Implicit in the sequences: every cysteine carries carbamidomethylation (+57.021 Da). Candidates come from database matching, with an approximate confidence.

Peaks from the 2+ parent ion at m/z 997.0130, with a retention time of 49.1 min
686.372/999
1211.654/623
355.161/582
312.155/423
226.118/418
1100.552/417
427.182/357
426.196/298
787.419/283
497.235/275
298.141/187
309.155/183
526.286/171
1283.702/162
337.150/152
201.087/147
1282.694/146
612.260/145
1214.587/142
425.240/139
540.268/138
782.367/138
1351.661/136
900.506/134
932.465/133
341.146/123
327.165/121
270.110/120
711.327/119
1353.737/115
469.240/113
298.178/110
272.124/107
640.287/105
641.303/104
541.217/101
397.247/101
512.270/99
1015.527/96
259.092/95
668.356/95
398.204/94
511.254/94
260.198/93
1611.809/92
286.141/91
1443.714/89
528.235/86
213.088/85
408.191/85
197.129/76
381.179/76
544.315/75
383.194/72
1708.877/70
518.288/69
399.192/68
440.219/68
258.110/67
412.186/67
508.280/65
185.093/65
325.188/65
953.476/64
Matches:
1. VADPGAEAAPVDITPAEEIK	very high
Modifications: none | Molecular formula: C87H141N21O32 | Error: +3.2 ppm | Share of listed intensity explained: 64% | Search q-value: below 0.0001 | From protein: Uncharacterized protein (LMXM_18_1630, E9ARU8) | Position in protein: 112-131 | Protein's organism: Leishmania mexicana | Residues the ladder does not order: V1-D3, P10-V11, P15-A16, I19-K20
Ion assignments: internal PGA = 226.12, internal GAE = 258.11, y2 = 260.20, internal DPG = 270.11, internal AEA = 272.12, b3 = 286.14, internal PAE = 298.14, internal PVD = 312.16, internal ADPG = 341.15, internal PGAE = 355.16, b4 = 383.19, internal TPAE = 399.19, internal PVDI = 425.24, internal PAEE = 427.18, b5 = 440.22, internal PGAEAA = 497.24, b6 = 511.25, y4 = 518.29, internal PVDIT = 526.29, internal PAEEI = 540.27, b7 = 640.29, y6-H2O = 668.36, y6 = 686.37, b8 = 711.33, b9 = 782.37, y7 = 787.42, y8 = 900.51, y9 = 1015.53, y11 = 1211.65, y12 = 1282.69, y12 M+1 = 1283.70, y13 = 1353.74

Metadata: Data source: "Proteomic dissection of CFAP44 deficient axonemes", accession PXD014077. The specimen is from Leishmania mexicana MHOM/GT/2001/U1103. Sample conditions: strain: MHOM/GT/2001/U1103 Cas9 T7; material: flagellar skeletons (axonemes) of promastigotes; genotype: parental (Cas9 T7); extract: detergent- and salt-insoluble flagellar skeleton fraction. The protein sample was treated with trypsin for digestion. Instrument: Q Exactive; fragmentation: HCD.